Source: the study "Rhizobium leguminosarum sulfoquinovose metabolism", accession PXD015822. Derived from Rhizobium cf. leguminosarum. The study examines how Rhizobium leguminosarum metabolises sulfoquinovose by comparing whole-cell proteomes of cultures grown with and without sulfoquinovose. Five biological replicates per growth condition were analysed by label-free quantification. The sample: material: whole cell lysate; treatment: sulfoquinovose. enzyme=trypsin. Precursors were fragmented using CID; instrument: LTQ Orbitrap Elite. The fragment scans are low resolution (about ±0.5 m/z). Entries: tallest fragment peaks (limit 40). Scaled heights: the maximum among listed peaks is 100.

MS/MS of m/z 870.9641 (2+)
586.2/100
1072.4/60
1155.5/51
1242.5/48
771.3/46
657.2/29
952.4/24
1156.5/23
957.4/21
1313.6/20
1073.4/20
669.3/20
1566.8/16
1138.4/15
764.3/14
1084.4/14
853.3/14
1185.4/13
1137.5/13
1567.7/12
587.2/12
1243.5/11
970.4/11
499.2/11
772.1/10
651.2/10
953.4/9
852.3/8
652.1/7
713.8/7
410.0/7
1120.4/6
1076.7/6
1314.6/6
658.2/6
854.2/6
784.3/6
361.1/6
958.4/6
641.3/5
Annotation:
- 361.1: y3
- 586.2: y5
- 657.2: y6
- 771.3: y7
- 957.4: y9
- 1072.4: y10
- 1185.4: y11
- 1242.5: y12
- 1313.6: y13
- 713.8: y14++
- 764.3: y15++
- 499.2: b5
- 669.3: b7
- 784.3: b8
- 970.4: b10
- 1084.4: b11
- 1155.5: b12
- 1566.8: b16
- 852.3: y8-H2O
- 410.0: b4-H2O
- 651.2: b7-H2O
- 952.4: b10-H2O
- 1137.5: b12-H2O
- 1138.4: b12-NH3
- 641.3: a7
- 853.3: b9-H2O or y8-NH3
- 587.2: y5 M+1
- 658.2: y6 M+1
- 772.1: y7 M+1
- 958.4: y9 M+1
- 1073.4: y10 M+1
- 1156.5: b12 M+1
- 1243.5: y12 M+1
- 1314.6: y13 M+1
- 1567.7: b16 M+1
Ranked matches:
* NVTLAGIDSVNAPQSVR (confidence 99%)
Modifications: none
Theoretical neutral mass: 1739.9166 Da
Precursor error: -1.7 ppm
Matched intensity: 95%
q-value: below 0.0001
Observed mass: 1739.914 Da